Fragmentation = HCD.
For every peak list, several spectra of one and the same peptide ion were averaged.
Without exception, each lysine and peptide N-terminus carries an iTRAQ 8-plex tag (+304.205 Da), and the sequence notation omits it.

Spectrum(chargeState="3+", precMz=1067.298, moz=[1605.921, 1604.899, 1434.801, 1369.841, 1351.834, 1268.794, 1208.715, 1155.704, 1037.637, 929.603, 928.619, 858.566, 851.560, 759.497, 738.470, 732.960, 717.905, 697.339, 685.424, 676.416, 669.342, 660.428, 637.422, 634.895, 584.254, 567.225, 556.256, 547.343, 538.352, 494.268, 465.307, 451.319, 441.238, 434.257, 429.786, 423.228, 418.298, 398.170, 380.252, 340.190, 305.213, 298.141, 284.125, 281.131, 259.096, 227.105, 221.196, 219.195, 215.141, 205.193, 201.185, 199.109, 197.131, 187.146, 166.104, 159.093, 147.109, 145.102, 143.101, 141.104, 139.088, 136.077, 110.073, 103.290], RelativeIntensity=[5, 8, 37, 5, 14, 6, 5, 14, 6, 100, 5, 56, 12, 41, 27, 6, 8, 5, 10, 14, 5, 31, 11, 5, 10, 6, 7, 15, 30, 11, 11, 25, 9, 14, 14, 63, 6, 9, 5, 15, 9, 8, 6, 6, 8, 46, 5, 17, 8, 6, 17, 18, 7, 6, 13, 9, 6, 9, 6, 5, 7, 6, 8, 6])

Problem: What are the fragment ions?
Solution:
- 159.093: immonium W
- 187.146: LT-28 internal
- 197.131: LT-18 internal
- 199.109: PE-28 internal
- 215.141: LT internal
- 227.105: PE internal
- 284.125: PEG internal
- 298.141: APE internal
- 305.213: cleaved tag
- 340.190: PEL internal
- 398.170: PEGN internal
- 434.257: b1
- 441.238: PELT internal
- 451.319: y1
- 538.352: y2
- 547.343: b2
- 584.254: PEGNW internal
- 637.422: y3
- 660.428: b3
- 697.339: PEGNWI internal
- 717.905: y10^2
- 738.470: y4
- 759.497: b4
- 851.560: y5
- 858.566: b5
- 929.603: b6
- 1037.637: y6
- 1155.704: b8
- 1208.715: y8
- 1268.794: b9
- 1351.834: b10-18
- 1369.841: b10
- 1434.801: y10
- 1604.899: y12
- 1605.921: y12 isotope

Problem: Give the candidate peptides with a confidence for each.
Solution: ELLVVAPELTIIGLPEGNWITVSK
Conf.: very strong

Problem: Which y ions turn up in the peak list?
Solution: y1, y2, y3, y4, y5, y6, y8, y10 and y12.

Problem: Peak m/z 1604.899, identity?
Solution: m/z 1604.899 is identified as y12, representing the last 12 residues (GLPEGNWITVSK), charge 1+.

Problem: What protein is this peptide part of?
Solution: Peptidase E (pepE, P0A7C6), residues 177 to 200.